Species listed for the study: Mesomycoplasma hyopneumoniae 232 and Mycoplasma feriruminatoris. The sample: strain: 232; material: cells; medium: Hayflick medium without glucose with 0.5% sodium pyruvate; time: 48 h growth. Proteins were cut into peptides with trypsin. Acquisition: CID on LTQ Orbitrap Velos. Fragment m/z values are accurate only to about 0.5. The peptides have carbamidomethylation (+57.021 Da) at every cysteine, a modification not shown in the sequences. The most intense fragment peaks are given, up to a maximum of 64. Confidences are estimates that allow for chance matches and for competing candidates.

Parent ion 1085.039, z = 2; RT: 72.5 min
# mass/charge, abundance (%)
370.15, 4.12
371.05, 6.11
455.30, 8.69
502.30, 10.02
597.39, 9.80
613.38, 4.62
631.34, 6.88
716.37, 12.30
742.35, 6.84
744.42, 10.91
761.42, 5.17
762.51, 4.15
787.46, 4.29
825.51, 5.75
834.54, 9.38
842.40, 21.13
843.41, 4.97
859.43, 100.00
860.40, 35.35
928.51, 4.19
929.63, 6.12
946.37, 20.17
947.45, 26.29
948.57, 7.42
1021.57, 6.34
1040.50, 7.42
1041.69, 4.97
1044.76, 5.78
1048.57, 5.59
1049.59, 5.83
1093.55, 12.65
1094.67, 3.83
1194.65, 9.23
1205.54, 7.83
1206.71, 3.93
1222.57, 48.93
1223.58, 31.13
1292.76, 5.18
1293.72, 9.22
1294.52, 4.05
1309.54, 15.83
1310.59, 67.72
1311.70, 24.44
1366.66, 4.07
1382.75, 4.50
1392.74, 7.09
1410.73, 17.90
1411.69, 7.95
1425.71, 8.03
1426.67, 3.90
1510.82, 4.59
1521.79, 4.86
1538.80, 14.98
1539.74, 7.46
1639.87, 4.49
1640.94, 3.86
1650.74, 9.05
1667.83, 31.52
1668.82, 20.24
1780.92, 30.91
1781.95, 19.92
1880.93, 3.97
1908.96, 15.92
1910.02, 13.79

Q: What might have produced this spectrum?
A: RVNINFDSFESTQELQNK
How sure: 0.90

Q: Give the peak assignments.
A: b3 370.15 | a4 455.30 | y4 502.30 | b5 597.39 | y5-H2O 613.38 | y5 631.34 | a6 716.37 | y6-NH3 742.35 | b6 744.42 | b14²⁺ 834.54 | b7-NH3 or y7-H2O 842.40 | b7 859.43 | b8-H2O 928.51 | b8 946.37 | y8 947.45 | y8 iso1 948.57 | b9 1093.55 | b9 iso1 1094.67 | a10 1194.65 | b10 1222.57 | y10 1223.58 | b11 1309.54 | y11 1310.59 | y11 iso1 1311.70 | a12 1382.75 | b12-H2O 1392.74 | b12 1410.73 | b12 iso1 1411.69 | y12 1425.71 | y12 iso1 1426.67 | a13 1510.82 | b13-NH3 1521.79 | b13 1538.80 | b13 iso1 1539.74 | b14-NH3 1650.74 | b14 1667.83 | b14 iso1 1668.82 | b15 1780.92 | b15 iso1 1781.95 | a16 1880.93 | b16 1908.96 | b16 iso1 1910.02

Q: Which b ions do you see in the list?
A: b3, b5, b6, b7, b8, b9, b10, b11, b12, b13, b14, b15 and b16.